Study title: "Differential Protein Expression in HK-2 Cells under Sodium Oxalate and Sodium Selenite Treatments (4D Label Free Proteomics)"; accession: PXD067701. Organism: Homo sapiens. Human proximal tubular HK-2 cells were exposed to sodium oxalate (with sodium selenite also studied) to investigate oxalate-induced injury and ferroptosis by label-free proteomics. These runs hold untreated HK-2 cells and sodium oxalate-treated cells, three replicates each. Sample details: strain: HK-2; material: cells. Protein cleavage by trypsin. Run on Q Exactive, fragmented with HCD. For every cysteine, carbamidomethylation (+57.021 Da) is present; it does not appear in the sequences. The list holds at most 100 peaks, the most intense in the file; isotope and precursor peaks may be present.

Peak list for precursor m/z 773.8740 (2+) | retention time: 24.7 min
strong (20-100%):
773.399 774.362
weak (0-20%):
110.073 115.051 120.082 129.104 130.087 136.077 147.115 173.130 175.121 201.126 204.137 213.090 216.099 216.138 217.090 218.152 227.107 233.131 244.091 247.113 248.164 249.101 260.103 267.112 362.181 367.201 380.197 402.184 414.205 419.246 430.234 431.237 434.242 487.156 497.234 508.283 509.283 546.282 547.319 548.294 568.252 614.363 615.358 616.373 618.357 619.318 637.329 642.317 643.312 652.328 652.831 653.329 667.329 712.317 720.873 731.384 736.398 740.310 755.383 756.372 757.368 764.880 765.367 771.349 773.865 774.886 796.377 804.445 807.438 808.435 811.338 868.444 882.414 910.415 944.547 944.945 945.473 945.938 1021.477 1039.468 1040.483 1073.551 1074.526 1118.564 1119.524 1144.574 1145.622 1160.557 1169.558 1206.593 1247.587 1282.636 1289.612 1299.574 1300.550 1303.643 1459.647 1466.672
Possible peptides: {"GGEPDFHAVEPYTK": "firm, 99%"}
Monoisotopic mass: 1545.7100 Da; Error: +15.2 ppm; Matched intensity: 27%; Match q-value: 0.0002; Measured neutral mass: 1545.733 Da; Cleavage: one end was not made by the enzyme
Annotated peaks:
110.07 → Imm-H
115.05 → b2
120.08 → Imm-F
129.10 → y1-H2O
130.09 → y1-NH3
136.08 → Imm-Y
147.12 → y1
216.10 → a3
244.09 → b3
248.16 → y2
508.28 → y4
509.28 → y4+i
546.28 → y9²⁺
619.32 → y5-H2O
637.33 → y5
643.31 → y11-H2O²⁺
652.33 → y11²⁺
652.83 → y11²⁺+i
653.33 → y11²⁺+2i
667.33 → internal-PDFHAV
712.32 → a7
736.40 → y6
740.31 → b7
764.88 → parent-H2O²⁺
765.37 → parent-NH3²⁺
807.44 → y7
808.44 → y7+i
811.34 → b8
910.42 → b9
1039.47 → b10
1073.55 → y9-H2O
1074.53 → y9-NH3
1206.59 → y10
1299.57 → b12
1303.64 → y11